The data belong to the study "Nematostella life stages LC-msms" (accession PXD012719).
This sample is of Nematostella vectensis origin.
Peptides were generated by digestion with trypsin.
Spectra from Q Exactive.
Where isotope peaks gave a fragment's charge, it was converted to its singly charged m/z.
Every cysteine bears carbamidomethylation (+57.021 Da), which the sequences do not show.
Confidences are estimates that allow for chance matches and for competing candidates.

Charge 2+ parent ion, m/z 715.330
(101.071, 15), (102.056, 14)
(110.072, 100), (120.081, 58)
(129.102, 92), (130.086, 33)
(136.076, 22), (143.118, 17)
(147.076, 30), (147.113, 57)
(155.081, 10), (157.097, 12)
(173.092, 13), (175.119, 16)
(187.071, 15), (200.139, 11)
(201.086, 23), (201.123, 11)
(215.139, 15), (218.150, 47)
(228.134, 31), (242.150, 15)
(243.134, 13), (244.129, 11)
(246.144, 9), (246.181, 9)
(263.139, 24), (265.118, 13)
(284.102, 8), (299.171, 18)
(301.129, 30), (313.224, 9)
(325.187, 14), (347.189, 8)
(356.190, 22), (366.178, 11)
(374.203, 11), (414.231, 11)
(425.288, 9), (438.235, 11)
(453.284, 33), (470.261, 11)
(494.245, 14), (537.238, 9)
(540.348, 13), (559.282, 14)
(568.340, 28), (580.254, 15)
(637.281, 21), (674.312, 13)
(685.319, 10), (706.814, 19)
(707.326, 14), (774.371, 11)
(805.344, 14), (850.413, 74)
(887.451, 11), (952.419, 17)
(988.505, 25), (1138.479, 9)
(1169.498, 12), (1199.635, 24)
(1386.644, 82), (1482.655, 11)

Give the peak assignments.
* 102.056 = imm. E
* 110.072 = imm. H
* 120.081 = imm. F
* 129.102 = a1
* 130.086 = y1-NH3
* 147.113 = y1
* 157.097 = b1
* 173.092 = EA-CO internal
* 200.139 = y2-H2O
* 201.086 = EA internal
* 201.123 = y2-NH3
* 218.150 = y2
* 347.189 = y3
* 494.245 = y8²⁺
* 580.254 = b5
* 637.281 = y11²⁺
* 706.814 = p-NH3²⁺
* 850.413 = y7

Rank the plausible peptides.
{"(+43.01)-LNGDHPVCFEAK": "90%"}

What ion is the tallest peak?
The signal at m/z 110.072 corresponds to imm. H, namely the immonium ion of histidine.

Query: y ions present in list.
y1, y2, y3, y7, y8 and y11.

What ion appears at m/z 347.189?
You are looking at y3 at m/z 347.189, which corresponds to the last 3 residues (EAK), charge 1+.